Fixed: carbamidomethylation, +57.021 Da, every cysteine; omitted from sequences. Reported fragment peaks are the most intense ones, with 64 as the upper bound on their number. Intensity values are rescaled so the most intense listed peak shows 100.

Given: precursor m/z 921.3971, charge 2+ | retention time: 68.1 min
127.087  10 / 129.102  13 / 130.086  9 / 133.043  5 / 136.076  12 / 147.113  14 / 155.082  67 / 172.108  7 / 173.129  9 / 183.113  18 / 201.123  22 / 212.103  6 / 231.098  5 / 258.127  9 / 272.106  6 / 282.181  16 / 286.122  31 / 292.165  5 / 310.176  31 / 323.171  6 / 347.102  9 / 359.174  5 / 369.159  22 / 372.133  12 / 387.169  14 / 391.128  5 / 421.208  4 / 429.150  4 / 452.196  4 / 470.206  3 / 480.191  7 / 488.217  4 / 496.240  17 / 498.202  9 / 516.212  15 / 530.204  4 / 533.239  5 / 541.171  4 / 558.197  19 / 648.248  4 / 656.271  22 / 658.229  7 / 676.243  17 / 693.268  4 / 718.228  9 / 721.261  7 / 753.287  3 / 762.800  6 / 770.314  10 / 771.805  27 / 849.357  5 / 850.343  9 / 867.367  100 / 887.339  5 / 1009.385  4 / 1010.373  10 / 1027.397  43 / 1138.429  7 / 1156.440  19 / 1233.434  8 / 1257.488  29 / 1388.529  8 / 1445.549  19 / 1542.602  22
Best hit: ISVPGMTECPNCGEYK
How sure: secure
Mods: only the fixed ones; Chemical formula: C76H120N20O27S3; Precursor error: +0.1 ppm; Intensity explained: 84%; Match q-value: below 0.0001; From protein: Large ribosomal subunit protein bL32 (rpmF, P66209); Residues: 22-37; Organism: Staphylococcus aureus; Neutral mass: 1840.780 Da; Stretches of unproven order: I1-S2, G13-E14
Peak annotations:
127.087  10 <int. PG-CO> / 129.102  13 <y1-H2O> / 130.086  9 <y1-NH3> / 133.043  5 <imm C(cam)> / 136.076  12 <imm Y> / 147.113  14 <y1> / 155.082  67 <int. PG> / 172.108  7 <none> / 173.129  9 <a2> / 183.113  18 <b2-H2O> / 201.123  22 <b2> / 212.103  6 <int. PN> / 231.098  5 <int. TE> / 258.127  9 <none> / 272.106  6 <none> / 282.181  16 <b3-H2O> / 286.122  31 <int. PGM> / 292.165  5 <y2-H2O> / 310.176  31 <y2> / 323.171  6 <none> / 347.102  9 <int. CGE> / 359.174  5 <none> / 369.159  22 <none> / 372.133  12 <int. CPN> / 387.169  14 <int. PGMT> / 391.128  5 <int. TEC> / 421.208  4 <y3-H2O> / 429.150  4 <none> / 452.196  4 <none> / 470.206  3 <none> / 480.191  7 <none> / 488.217  4 <none> / 496.240  17 <y4> / 498.202  9 <none> / 516.212  15 <int. PGMTE> / 530.204  4 <none> / 533.239  5 <none> / 541.171  4 <none> / 558.197  19 <int. PNCGE> / 648.248  4 <none> / 656.271  22 <y5> / 658.229  7 <none> / 676.243  17 <int. PGMTEC> / 693.268  4 <none> / 718.228  9 <none> / 721.261  7 <int. PNCGEY> / 753.287  3 <y6-NH3> / 762.800  6 <y13-H2O²⁺> / 770.314  10 <y6> / 771.805  27 <y13²⁺> / 849.357  5 <y7-H2O> / 850.343  9 <y7-NH3> / 867.367  100 <y7> / 887.339  5 <none> / 1009.385  4 <y8-H2O> / 1010.373  10 <y8-NH3> / 1027.397  43 <y8> / 1138.429  7 <y9-H2O> / 1156.440  19 <y9> / 1233.434  8 <none> / 1257.488  29 <y10> / 1388.529  8 <y11> / 1445.549  19 <y12> / 1542.602  22 <y13>

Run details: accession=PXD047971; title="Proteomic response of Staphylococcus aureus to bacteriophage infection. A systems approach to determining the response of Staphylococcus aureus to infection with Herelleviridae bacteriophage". The biological material was derived from Staphylococcus aureus. Recorded for this sample: strain: SA191REV (sequence type 239); material: cells; medium: LB. The enzyme used for digestion was trypsin. The mass spectrometer was Q Exactive HF.